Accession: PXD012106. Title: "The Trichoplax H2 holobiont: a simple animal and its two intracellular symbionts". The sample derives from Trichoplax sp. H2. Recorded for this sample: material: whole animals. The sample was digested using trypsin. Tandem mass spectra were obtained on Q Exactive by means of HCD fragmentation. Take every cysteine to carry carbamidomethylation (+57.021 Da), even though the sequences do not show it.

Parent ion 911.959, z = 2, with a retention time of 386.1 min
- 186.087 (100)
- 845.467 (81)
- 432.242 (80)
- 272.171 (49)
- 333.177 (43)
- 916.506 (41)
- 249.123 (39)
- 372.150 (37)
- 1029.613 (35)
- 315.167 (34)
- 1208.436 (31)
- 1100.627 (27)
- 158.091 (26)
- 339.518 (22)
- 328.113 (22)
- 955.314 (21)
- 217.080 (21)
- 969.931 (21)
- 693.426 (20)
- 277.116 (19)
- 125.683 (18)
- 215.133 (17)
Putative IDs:
1. FEDTTEALAAATAVVEGK, good, 90%
Modified residues: none
Elemental formula: C79H127N19O30
Calculated monoisotopic mass: 1821.8996 Da
Explained intensity: 48%
Cleavages seen: 6 of 17
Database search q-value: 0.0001
Measured neutral mass: 1821.903 Da
Residues whose order the peaks leave open: F1-E2, D3-E6, A7-L8, A10-V14, E16-K18
Fragment ions:
333.177 → y3
432.242 → y4
845.467 → y9
916.506 → y10
1100.627 → y12
277.116 → b2
315.167 → y3-18
249.123 → a2
217.080 → int DT